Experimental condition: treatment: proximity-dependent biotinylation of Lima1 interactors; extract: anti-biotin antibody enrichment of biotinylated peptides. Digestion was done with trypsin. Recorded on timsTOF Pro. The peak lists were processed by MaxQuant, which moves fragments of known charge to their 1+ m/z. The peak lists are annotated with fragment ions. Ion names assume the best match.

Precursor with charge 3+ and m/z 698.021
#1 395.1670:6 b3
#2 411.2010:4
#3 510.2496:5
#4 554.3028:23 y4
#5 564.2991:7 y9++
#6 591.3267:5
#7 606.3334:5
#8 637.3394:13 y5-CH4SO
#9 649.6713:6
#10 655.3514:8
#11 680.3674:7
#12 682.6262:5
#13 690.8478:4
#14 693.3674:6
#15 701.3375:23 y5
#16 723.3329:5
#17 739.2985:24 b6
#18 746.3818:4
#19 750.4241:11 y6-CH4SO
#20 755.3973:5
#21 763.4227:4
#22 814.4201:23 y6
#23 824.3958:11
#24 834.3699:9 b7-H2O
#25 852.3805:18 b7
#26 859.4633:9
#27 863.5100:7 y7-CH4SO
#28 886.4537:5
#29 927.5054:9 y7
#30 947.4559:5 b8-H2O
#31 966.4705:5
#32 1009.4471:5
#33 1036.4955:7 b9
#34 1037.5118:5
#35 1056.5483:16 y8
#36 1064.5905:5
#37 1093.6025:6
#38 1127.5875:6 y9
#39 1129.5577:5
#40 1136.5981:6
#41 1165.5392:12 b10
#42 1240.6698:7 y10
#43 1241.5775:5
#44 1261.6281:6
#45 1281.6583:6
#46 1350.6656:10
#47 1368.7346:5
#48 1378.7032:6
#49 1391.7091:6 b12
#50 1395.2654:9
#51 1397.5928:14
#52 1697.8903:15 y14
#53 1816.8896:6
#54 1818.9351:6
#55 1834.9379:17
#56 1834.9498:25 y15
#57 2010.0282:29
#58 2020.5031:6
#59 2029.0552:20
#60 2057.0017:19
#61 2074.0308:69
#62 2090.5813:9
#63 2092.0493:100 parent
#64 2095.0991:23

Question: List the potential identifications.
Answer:
- EQHSQELLAELLM[+15.9949]HLER (near certain)

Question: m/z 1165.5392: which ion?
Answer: The m/z 1165.5392 peak is b10, meaning the first 10 residues (EQHSQELLAE), charge 1+.

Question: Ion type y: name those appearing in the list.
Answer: y4, y5, y6, y7, y8, y9, y10, y14 and y15.